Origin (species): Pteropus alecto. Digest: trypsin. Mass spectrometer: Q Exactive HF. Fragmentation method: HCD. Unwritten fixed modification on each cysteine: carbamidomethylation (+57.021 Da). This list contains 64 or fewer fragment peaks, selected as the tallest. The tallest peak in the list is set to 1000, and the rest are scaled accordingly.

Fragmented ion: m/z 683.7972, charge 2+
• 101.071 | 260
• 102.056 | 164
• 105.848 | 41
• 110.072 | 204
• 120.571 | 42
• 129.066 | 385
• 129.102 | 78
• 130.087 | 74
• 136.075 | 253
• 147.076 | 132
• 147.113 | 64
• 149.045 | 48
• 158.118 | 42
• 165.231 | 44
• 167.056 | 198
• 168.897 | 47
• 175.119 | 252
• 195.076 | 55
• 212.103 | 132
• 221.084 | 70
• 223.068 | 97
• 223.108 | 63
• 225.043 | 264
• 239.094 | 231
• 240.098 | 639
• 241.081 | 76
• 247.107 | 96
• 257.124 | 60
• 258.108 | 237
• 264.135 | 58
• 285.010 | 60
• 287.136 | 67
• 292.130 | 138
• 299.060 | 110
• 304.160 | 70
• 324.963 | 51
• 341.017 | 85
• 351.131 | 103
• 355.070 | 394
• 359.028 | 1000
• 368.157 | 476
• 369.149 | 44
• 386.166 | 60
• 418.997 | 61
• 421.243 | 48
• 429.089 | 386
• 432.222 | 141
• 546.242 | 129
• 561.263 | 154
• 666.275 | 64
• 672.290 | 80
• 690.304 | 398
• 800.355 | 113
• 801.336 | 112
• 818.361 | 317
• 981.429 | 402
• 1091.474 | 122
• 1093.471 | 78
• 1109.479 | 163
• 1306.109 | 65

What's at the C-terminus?
Arginine, symbol R.

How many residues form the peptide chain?
Number of residues: 10.

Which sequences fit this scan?
EQQYQEEQER
Confidence in the match: confident
Could also be: none close

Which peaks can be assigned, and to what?
Imm-Q	101.071
a1	102.056
Imm-Y	136.075
y1	175.119
b2-H2O	240.098
b2-NH3	241.081
int QQ	257.124
b2	258.108
int QY-CO	264.135
y2-NH3	287.136
int QY	292.130
y2	304.160
b3-H2O	368.157
b3	386.166
y3	432.222
y8-H2O²⁺	546.242
y4	561.263
y5-H2O	672.290
y5	690.304
y6-H2O	800.355
y6-NH3	801.336
y6	818.361
y7	981.429
y8-H2O	1091.474
y8	1109.479

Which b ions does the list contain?
b2 and b3.

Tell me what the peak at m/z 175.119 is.
Peak m/z 175.119 -> y1: the last residue (R), charge 1+.